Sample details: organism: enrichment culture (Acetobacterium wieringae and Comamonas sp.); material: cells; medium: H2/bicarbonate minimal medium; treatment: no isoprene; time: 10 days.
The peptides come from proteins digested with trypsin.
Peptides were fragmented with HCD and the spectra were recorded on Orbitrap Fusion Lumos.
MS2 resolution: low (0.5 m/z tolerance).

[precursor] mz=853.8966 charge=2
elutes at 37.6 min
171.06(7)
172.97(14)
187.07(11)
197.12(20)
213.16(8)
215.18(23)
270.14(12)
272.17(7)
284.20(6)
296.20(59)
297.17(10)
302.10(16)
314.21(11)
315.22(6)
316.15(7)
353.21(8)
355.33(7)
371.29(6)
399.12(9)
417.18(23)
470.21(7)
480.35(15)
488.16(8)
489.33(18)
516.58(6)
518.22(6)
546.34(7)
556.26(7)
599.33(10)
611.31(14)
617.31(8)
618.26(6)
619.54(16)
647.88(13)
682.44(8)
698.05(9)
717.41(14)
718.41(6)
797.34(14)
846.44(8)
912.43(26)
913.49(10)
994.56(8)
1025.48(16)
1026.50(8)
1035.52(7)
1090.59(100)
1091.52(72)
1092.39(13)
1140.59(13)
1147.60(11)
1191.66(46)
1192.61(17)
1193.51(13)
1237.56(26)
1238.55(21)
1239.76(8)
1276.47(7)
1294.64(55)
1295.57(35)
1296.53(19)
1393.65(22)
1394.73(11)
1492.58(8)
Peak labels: 172.97 -> b2 | 272.17 -> y2-NH3 | 284.20 -> b3-H2O | 302.10 -> b3 | 399.12 -> b4-H2O | 417.18 -> b4 | 488.16 -> a5 | 489.33 -> y4 | 599.33 -> b6-H2O | 617.31 -> b6 | 717.41 -> y6 | 718.41 -> y6 isotope | 846.44 -> y7 | 1090.59 -> y9 | 1091.52 -> y9 isotope | 1191.66 -> y10 | 1192.61 -> y10 isotope
ID: DGEDVTPFELDLSNR (almost certain, 99%)
PTMs: none; Share of listed intensity explained: 36%; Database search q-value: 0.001